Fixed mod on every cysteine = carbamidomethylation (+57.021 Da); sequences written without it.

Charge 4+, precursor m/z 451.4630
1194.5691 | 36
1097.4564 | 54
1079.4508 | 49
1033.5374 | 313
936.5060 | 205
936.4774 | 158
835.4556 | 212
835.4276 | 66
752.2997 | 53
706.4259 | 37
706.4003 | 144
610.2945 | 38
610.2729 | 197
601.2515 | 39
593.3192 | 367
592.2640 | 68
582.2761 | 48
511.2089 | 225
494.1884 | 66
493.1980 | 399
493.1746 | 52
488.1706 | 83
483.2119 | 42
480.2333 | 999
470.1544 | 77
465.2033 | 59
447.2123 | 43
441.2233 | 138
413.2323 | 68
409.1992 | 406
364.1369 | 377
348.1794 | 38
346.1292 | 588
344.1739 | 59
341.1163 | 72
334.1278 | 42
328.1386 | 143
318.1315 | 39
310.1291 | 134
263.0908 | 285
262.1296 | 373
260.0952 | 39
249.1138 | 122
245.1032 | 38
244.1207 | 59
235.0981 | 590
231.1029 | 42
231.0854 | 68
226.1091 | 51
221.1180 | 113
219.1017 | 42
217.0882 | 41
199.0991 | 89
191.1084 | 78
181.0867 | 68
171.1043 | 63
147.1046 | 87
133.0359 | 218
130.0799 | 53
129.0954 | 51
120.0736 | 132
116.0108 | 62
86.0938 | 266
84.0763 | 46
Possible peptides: {"DFTFVCPTEIIAFDK": "99%"}
Formula: C84H123N17O25S | Precursor error: -20.4 ppm | Share of listed intensity explained: 21% | Backbone bonds with an ion: 7 of 14 | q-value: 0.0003 | Protein: Alkyl hydroperoxide reductase C (ahpC, P21762) | Location: 44-58 | Organism: Helicobacter pylori | Observed mass: 1801.823 Da
Assigned peaks: 593.3192: y5, 1033.5374: y9, 86.0938: imm. L/I, 511.2089: b4, 835.4556: y7, 936.5060: y8, 835.4276: y14-18(2+), 1097.4564: b9, 752.2997: b6-18, 1079.4508: b9-18, 447.2123: prec-17(4+), 610.2945: b5, 706.4259: y6

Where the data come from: Experimental condition: organism: Helicobacter pylori. Cleaved with trypsin.